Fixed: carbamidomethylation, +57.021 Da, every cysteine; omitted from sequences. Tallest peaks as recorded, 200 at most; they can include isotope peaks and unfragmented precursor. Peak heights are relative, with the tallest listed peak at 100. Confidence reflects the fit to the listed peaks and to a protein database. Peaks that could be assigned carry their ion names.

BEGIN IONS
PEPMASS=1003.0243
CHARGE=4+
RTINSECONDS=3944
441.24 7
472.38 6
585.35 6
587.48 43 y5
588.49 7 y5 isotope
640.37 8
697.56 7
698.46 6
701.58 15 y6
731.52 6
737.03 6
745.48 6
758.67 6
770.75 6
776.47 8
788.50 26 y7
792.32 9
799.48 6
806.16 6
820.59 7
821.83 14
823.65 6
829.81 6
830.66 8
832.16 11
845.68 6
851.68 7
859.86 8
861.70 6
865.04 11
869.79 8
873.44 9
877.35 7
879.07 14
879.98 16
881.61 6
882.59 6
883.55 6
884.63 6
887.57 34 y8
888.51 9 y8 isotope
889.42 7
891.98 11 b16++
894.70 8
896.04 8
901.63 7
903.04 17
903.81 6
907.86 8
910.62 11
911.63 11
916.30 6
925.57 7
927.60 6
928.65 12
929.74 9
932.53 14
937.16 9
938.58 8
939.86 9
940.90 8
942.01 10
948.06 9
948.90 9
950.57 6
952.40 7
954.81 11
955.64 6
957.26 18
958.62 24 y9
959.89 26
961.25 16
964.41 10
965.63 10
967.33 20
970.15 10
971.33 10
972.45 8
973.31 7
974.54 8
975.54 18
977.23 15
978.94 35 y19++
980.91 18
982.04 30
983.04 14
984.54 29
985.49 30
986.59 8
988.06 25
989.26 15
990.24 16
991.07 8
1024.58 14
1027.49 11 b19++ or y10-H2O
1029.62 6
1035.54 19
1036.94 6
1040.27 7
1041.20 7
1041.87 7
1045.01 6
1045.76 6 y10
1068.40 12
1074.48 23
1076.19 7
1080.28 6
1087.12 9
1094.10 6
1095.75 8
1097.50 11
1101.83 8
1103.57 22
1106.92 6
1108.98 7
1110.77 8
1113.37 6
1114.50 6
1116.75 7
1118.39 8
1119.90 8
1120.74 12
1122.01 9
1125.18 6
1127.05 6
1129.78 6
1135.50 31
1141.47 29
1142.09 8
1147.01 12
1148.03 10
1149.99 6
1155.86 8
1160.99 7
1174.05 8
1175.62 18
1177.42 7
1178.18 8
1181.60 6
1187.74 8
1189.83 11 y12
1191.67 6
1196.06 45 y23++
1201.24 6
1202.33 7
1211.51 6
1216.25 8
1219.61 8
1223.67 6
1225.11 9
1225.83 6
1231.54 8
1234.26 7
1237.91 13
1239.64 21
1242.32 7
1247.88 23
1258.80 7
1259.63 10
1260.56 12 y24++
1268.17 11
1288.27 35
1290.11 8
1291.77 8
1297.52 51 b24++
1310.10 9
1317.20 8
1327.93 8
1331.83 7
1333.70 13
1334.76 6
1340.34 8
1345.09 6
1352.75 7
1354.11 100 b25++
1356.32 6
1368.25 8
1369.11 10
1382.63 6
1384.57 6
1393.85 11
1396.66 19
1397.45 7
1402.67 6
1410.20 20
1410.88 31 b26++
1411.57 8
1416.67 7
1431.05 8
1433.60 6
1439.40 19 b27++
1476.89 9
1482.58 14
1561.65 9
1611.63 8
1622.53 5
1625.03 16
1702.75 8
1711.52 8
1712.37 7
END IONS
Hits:
#1 VEIGGGIRSEN(+0.98)DVYEYLSAGVERVILGSSAVSNPPFVK - low, 40%
#2 VEIGGGIRSENDVYEYLSAGVERVILGSSAVSNPPFVK with an M+1 precursor - very low, 30%
#3 VEIGGGIRSENDVYEYLSAGVER(+0.98)VILGSSAVSNPPFVK - very low, 10%
Precursor neutral mass: 4008.068 Da

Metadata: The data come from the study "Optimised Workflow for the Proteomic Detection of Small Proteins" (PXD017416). This sample is of Bacillus subtilis subsp. subtilis str. 168 origin. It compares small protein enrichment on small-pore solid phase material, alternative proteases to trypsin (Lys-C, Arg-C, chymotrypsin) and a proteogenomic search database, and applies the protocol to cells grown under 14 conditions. Conditions of this sample: strain: 168 trp+; material: cells (intracellular proteins); extract: Lys-C digest; method: LTQ Orbitrap Elite, CID. Proteolytic enzyme: trypsin. Fragmentation by CID. Fragment m/z values are accurate only to about 0.5.